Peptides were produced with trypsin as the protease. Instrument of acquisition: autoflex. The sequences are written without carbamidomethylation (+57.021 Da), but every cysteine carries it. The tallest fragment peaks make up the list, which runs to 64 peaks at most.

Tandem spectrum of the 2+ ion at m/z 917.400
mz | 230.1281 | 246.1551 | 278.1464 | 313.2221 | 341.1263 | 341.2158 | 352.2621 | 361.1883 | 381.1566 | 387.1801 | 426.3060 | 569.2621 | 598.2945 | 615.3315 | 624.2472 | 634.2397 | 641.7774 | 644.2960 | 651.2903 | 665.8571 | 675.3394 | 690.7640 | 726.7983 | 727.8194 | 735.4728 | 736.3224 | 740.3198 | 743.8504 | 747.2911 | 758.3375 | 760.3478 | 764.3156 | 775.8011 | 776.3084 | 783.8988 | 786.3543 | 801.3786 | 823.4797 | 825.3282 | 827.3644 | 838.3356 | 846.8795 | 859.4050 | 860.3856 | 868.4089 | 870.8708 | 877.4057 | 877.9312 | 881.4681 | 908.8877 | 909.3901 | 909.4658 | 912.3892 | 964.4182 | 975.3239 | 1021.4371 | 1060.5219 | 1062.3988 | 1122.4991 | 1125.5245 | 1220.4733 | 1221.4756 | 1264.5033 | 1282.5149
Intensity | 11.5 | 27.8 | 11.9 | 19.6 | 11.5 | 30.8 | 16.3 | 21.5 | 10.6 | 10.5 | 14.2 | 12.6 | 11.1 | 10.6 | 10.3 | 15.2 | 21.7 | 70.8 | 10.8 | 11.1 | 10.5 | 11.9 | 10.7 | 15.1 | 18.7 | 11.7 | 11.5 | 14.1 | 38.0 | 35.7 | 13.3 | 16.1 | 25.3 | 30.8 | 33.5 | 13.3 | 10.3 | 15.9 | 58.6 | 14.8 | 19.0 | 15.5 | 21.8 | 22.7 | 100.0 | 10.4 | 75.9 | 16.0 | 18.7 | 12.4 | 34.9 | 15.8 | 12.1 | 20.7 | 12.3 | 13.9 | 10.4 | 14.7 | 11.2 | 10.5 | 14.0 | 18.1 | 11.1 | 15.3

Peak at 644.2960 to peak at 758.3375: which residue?
The match is asparagine (N): gap 114.0415, residue mass 114.0429.

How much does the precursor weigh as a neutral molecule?
1832.785 Da [(m/z − 1.00728) × 2].

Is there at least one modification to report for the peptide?
Yes. Modification(s): phosphorylation on S10.

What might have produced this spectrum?
ALVGICTGHS(ph)NPGEDAR (firm)

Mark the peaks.
246.1551 = y(2), 313.2221 = a(4), 341.2158 = b(4), 361.1883 = y(3), 644.2960 = y(6), 690.7640 = y(12)^2+, 740.3198 = y(7)-H2O, 747.2911 = y(13)^2+, 758.3375 = y(7), 775.8011 = y(14)^2+, 776.3084 = y(14)^2+ isotope, 825.3282 = y(15)^2+, 827.3644 = y(8)-H3PO4, 868.4089 = parent-H3PO4^2+, 908.8877 = parent-NH3^2+, 909.4658 = b(9), 964.4182 = y(9)-H3PO4, 1021.4371 = y(10)-H3PO4, 1062.3988 = y(9), 1122.4991 = y(11)-H3PO4, 1220.4733 = y(11), 1221.4756 = y(11) isotope, 1282.5149 = y(12)-H3PO4

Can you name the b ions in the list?
b4 and b9.

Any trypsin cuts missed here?
Zero.